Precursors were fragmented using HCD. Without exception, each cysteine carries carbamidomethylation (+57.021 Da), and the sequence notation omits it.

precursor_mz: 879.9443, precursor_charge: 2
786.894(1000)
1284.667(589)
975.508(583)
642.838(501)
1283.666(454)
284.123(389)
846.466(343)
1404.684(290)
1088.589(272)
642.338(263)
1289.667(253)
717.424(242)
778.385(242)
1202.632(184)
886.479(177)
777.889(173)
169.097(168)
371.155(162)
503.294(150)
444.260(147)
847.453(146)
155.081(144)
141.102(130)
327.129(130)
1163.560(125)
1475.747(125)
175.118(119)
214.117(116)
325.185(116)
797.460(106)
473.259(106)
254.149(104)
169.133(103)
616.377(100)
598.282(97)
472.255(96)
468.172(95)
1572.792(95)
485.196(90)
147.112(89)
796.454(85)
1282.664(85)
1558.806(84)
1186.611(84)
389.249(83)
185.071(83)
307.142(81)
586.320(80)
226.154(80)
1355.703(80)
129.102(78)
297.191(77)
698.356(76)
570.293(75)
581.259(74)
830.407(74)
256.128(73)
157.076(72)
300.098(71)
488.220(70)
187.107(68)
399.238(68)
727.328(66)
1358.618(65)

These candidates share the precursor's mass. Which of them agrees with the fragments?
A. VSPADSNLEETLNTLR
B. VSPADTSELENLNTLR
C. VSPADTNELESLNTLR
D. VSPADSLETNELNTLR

Answer: A

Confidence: near certain, 99%
Matched peaks: {"y14²⁺": 786.89, "y8": 975.51, "int. PAD": 284.12, "y7": 846.47, "y12": 1404.68, "y9": 1088.59, "y11": 1289.67, "y6": 717.42, "y14-NH3²⁺": 778.39, "y10": 1202.63, "y14-H2O²⁺": 777.89, "b2-H2O": 169.10, "int. SPAD": 371.16, "y4": 503.29, "y1": 175.12, "y5": 616.38, "int. PADSNL": 598.28, "y14": 1572.79, "int. PADSN": 485.20, "y3": 389.25, "y15²⁺": 830.41, "int. SPA": 256.13, "b2": 187.11}